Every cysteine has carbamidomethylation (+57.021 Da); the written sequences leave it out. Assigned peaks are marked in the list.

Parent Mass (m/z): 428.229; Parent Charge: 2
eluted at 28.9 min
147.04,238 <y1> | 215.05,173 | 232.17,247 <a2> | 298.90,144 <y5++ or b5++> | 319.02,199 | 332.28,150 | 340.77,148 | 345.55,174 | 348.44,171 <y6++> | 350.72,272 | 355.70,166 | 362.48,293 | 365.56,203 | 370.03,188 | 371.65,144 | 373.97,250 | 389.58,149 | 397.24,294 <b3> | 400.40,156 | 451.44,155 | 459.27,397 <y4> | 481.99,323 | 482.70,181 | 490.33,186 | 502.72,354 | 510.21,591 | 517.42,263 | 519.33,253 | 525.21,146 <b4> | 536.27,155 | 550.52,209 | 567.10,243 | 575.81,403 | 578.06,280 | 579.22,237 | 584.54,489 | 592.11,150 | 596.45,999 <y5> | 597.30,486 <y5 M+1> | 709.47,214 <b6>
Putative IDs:
1. CVHQALK (prob. 95%)
Molecular formula: C36H62N12O10S
Monoisotopic mass: 854.4433 Da
Matched intensity: 32%
Source protein: Plasma protease C1 inhibitor (SERPING1, P05155)
Species: Homo sapiens
Observed mass: 854.443 Da

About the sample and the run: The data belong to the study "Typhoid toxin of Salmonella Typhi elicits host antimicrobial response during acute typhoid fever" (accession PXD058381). Taxonomy: Homo sapiens. Sample details: material: blood plasma, immunodepleted of 14 abundant proteins. Digest: trypsin. MS instrument: LTQ Orbitrap Elite | fragmentation: CID. Fragment tolerance: 0.5 m/z.